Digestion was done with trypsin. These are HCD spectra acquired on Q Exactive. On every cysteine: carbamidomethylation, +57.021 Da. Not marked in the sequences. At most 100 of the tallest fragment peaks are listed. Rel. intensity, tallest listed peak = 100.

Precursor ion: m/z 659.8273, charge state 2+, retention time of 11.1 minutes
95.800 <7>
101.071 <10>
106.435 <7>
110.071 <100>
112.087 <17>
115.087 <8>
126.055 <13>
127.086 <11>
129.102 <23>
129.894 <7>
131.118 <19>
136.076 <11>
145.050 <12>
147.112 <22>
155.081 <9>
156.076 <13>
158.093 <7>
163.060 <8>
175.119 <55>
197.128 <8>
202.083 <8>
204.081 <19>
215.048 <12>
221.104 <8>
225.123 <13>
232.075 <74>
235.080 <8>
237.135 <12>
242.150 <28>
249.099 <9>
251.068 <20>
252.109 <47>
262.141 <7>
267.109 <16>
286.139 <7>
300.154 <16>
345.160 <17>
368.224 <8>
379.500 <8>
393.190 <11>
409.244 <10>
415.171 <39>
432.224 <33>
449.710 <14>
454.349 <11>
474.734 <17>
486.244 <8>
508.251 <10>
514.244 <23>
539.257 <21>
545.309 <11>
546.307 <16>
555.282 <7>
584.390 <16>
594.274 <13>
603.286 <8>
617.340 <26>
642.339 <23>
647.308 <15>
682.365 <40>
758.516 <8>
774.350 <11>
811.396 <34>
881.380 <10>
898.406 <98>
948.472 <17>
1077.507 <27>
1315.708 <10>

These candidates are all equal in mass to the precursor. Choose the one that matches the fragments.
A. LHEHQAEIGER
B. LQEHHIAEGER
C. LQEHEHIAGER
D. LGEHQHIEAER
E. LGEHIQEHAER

The answer is C. b and y ions that find a matching peak: 3 for A, 9 for B, 13 for C, 4 for D and 4 for E.

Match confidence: 99%
Interpreted peaks:
y1 +R: 175.119
y4 +AGE: 432.224
y5 +I: 545.309
y6 +H: 682.365
y7 +E: 811.396
y8 +H: 948.472
y8++: 474.734
y9 +E: 1077.507
y9++: 539.257
y10++ +Q: 603.286
b2 +LQ: 242.150
b4 +EH: 508.251
b6 +EH: 774.350
y1-NH3: 158.093
y10-H2O++: 594.274
b2-NH3: 225.123
immonium Q: 101.071
immonium H: 110.071
immonium R-NH3: 112.087